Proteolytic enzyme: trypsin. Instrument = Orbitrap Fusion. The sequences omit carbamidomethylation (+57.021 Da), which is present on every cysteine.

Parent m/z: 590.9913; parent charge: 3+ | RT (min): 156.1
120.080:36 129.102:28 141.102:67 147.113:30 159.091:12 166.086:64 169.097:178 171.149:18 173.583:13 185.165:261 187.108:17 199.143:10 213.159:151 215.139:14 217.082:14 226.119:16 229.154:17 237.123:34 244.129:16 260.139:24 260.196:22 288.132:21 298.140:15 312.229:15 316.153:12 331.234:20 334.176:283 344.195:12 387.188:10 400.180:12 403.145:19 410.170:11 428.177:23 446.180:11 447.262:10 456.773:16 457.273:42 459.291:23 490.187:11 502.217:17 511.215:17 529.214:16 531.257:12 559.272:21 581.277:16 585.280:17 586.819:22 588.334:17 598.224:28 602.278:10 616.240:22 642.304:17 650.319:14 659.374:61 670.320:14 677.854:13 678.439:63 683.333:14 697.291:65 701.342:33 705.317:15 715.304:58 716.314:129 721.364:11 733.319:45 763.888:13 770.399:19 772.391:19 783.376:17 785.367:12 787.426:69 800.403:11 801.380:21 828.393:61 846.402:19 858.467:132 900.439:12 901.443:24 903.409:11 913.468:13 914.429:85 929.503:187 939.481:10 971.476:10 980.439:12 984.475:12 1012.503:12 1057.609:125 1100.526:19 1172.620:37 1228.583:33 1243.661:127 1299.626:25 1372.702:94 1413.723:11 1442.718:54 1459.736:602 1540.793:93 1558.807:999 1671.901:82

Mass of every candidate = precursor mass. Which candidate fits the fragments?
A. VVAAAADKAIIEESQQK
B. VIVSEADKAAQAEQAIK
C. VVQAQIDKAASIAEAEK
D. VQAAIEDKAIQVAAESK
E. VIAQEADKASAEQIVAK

(B)
A count of matched b and y ions gives 3 for A, 19 for B, 3 for C, 2 for D and 4 for E.

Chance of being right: 99%
Fragment matches:
129.102  y1-H2O
147.113  y1
169.097  internal-VS-H2O
185.165  a2
187.108  internal-VS
213.159  b2
217.082  internal-SE
244.129  internal-DK
260.196  y2
312.229  b3
331.234  y3
387.188  internal-VSEA
400.180  internal-AQAE
403.145  internal-SEAD
459.291  y4
586.819  y11(2+)
588.334  y5
659.374  y6
677.854  y13-H2O(2+)
721.364  y14-H2O(2+)
770.399  y7-NH3
787.426  y7
858.467  y8
929.503  y9
1057.609  y10
1172.620  y11
1243.661  y12
1372.702  y13
1442.718  y14-NH3
1459.736  y14
1540.793  y15-H2O
1558.807  y15
1671.901  y16